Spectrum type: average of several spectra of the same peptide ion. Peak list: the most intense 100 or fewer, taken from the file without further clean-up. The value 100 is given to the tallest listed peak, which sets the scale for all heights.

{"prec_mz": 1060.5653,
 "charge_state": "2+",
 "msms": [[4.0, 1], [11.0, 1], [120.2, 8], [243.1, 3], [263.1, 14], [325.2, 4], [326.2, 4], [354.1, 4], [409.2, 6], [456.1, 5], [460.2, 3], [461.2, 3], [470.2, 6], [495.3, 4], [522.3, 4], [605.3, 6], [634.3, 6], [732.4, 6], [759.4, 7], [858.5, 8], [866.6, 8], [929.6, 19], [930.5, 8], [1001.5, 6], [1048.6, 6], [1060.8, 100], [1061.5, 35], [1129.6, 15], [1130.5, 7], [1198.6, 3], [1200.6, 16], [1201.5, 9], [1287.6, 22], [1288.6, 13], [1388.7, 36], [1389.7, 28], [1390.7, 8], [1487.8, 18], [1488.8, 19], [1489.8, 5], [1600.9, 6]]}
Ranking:
1) YVEQLVTSAEAAVEEVVKR (prob. 99%)
Elemental formula: C93H154N24O32
Cleavages seen: 9 of 18
Fragment ions:
263.1	b2
605.3	a5
732.4	b6
759.4	y6
858.5	y7
929.6	y8 or y17++
1129.6	y10
1130.5	y10 M+1
1200.6	y11
1201.5	y11 M+1
1287.6	y12
1288.6	y12 M+1
1388.7	y13
1389.7	y13 M+1
1487.8	y14
1488.8	y14 M+1
1600.9	y15

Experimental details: Source organism: Zea mays. Fragmentation was done with HCD. MS2 resolution: low (0.5 m/z tolerance).